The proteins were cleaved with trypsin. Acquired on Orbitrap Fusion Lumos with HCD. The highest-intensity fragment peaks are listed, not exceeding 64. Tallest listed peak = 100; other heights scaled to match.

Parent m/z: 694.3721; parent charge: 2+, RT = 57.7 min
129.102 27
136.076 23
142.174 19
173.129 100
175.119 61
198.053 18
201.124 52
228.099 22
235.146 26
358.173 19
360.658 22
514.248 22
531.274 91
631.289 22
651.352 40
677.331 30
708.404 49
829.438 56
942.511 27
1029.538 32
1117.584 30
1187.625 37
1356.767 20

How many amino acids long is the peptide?
A total of 13 residues.

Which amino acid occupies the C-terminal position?
Arginine [R].

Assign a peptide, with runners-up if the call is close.
TVASSLGQIPMQR (99%)

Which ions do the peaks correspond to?
175.12 [y1], 531.27 [y4], 829.44 [y7], 942.51 [y8], 1029.54 [y9], 1187.63 [y11], 201.12 [b2], 514.25 [y4-NH3], 173.13 [a2]

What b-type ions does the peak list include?
b2.

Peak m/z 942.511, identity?
Identity of m/z 942.511: y8 - the last 8 residues (LGQIPMQR), charge 1+.

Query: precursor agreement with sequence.
The m/z should be 694.3717 in theory, so the error is +0.5 ppm.

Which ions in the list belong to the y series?
y1, y4, y7, y8, y9 and y11.